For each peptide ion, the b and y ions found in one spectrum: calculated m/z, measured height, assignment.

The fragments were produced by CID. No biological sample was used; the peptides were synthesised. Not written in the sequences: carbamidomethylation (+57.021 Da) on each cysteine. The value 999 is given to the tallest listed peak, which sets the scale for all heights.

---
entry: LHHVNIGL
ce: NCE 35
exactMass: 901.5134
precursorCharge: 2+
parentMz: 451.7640
masses: [132.102, 189.123, 251.150, 301.164, 302.207, 357.706, 386.217, 388.209, 395.222, 416.250, 487.278, 515.319, 601.320, 652.378, 714.405, 771.426, 789.437]
heights: [30, 210, 50, 50, 130, 430, 999, 60, 70, 80, 120, 20, 280, 50, 440, 170, 30]
annotation: ["y1+", "y2+", "b2+", "b5++", "y3+", "b6++", "b7++", "b3+", "y7++", "y4+", "b4+", "y5+", "b5+", "y6+", "b6+", "b7+", "y7+"]

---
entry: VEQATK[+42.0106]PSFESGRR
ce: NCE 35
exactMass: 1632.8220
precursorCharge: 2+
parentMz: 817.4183
masses: [357.177, 388.242, 428.214, 442.230, 468.238, 475.274, 529.262, 553.291, 603.815, 604.316, 639.333, 652.312, 699.367, 703.363, 730.362, 751.385, 767.884, 796.420, 838.417, 935.469, 1105.575, 1159.563, 1206.623, 1277.660, 1459.718]
heights: [60, 10, 50, 40, 30, 230, 20, 130, 60, 70, 130, 60, 110, 999, 20, 30, 100, 40, 20, 350, 40, 30, 40, 50, 160]
annotation: ["b3+", "y3+", "b4+", "b8++", "y8++", "y4+", "b5+", "y9++", "y10++", "y5+", "y11++", "b12++", "b6+", "y12++", "b13++", "y6+", "y13++", "b7+", "y7+", "y8+", "y9+", "b10+", "y10+", "y11+", "b13+"]

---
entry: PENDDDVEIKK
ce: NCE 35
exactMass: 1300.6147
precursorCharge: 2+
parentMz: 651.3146
masses: [227.103, 275.208, 341.146, 388.292, 423.732, 456.173, 481.245, 517.334, 538.267, 571.199, 578.262, 602.788, 616.403, 686.226, 731.430, 785.295, 846.457, 914.337, 961.484, 1027.422, 1075.527, 1155.516, 1204.569]
heights: [280, 170, 140, 290, 10, 490, 30, 170, 350, 509, 30, 270, 539, 400, 539, 90, 500, 300, 230, 290, 999, 210, 160]
annotation: ["b2+", "y2+", "b3+", "y3+", "y7++", "b4+", "y8++", "y4+", "y9++", "b5+", "b10++", "y10++", "y5+", "b6+", "y6+", "b7+", "y7+", "b8+", "y8+", "b9+", "y9+", "b10+", "y10+"]